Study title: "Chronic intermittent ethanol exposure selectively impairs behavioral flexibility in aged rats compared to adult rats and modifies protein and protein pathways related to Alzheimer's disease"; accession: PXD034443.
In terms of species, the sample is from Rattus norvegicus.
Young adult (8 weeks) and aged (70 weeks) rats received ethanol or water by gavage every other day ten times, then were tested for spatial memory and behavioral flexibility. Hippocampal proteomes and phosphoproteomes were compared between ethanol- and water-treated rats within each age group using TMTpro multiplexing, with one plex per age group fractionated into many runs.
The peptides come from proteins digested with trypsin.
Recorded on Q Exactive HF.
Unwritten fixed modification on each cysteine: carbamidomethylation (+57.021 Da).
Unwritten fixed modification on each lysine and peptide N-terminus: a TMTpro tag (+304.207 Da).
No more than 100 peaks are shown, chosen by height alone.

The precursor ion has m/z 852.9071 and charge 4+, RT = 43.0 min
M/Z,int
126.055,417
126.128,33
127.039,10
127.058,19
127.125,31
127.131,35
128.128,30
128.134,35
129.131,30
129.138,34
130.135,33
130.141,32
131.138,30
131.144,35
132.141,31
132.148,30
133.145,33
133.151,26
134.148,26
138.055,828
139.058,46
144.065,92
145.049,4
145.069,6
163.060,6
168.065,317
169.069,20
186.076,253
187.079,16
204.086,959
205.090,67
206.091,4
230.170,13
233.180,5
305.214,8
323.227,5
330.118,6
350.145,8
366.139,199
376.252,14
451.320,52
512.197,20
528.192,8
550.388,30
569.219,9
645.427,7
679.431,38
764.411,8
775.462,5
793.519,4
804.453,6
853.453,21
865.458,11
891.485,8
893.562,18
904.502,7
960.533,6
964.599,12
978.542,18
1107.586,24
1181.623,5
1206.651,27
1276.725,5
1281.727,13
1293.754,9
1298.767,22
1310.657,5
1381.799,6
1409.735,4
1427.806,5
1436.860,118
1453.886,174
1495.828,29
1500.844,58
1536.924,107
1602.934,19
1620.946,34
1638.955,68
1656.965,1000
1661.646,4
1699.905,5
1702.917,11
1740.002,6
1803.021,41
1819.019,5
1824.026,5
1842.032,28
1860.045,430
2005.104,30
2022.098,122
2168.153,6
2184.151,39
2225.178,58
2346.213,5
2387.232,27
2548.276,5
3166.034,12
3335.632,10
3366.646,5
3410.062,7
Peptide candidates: {"ANATIEVK, glycosylated (about 1955 Da of glycan, composition uncertain)": 0.90}
Neutral mass: 3407.599 Da
Annotated peaks: 451.320: y1 | 550.388: y2 | 679.431: y3 | 893.562: y5 | 964.599: y6 | 376.252: b1 | 138.055: HexNAc fragment | 144.065: HexNAc fragment | 168.065: HexNAc-2H2O | 186.076: HexNAc-H2O | 204.086: HexNAc | 366.139: HexHexNAc | 1453.886: Y0 | 1656.965: Y1 | 1860.045: Y2 | 2022.098: Y3 | 2184.151: Y4 | 305.214: tag ion | 126.128: reporter ion | 127.125: reporter ion | 127.131: reporter ion | 128.128: reporter ion | 128.134: reporter ion | 129.131: reporter ion | 129.138: reporter ion | 130.135: reporter ion | 130.141: reporter ion | 131.138: reporter ion | 131.144: reporter ion | 132.141: reporter ion | 132.148: reporter ion | 133.145: reporter ion | 133.151: reporter ion | 134.148: reporter ion | 139.058: HexNAc fragment+i | 145.069: HexNAc fragment+i | 169.069: HexNAc-2H2O+i | 187.079: HexNAc-H2O+i | 205.090: HexNAc+i | 206.091: HexNAc+2i